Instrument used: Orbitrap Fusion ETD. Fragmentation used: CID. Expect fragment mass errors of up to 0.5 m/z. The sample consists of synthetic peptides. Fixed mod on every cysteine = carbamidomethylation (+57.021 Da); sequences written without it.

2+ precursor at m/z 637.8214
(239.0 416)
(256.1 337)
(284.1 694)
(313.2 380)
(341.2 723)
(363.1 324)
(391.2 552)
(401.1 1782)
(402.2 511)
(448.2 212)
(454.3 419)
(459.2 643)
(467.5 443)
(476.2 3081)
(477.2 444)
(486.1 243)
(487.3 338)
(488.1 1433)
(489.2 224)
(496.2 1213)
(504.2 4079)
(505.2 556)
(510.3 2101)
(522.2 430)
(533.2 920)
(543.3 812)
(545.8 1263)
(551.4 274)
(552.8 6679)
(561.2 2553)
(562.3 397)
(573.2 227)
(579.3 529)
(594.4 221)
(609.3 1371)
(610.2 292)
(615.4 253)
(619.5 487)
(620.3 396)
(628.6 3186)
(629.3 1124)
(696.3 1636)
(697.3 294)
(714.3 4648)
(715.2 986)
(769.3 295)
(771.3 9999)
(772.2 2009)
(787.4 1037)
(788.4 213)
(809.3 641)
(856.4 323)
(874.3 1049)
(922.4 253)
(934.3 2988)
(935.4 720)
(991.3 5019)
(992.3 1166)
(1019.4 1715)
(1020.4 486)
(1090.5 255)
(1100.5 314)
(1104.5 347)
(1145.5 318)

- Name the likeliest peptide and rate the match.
  GLLGYGPESPER
Conf.: very high, 99%
Alternatives: nothing close

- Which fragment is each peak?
  256.1	a_3
284.1	b_3
313.2	a_4
341.2	b_4
401.1	y_3
402.2	y_3 isotope
476.2	a_5
488.1	y_4
489.2	y_4 isotope
496.2	y_9^2
504.2	b_5
505.2	b_5 isotope
533.2	a_6
543.3	b_6-H2O
552.8	y_10^2
561.2	b_6
562.3	b_6 isotope
609.3	y_11^2
628.6	precursor-H2O^2
696.3	y_6-H2O
714.3	y_6
715.2	y_6 isotope
769.3	b_8-H2O
771.3	y_7
772.2	y_7 isotope
787.4	b_8
788.4	b_8 isotope
856.4	b_9-H2O
874.3	b_9
934.3	y_8
935.4	y_8 isotope
991.3	y_9
992.3	y_9 isotope
1100.5	b_11
1104.5	y_10

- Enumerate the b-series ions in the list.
  b3, b4, b5, b6, b8, b9 and b11.

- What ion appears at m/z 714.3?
  m/z 714.3 represents y_6, namely the last 6 residues (PESPER), charge 1+.

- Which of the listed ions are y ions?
  y3, y4, y6, y7, y8, y9, y10 and y11.

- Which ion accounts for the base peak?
  The peak at m/z 771.3 is assigned to y_7, which represents the last 7 residues (GPESPER), charge 1+.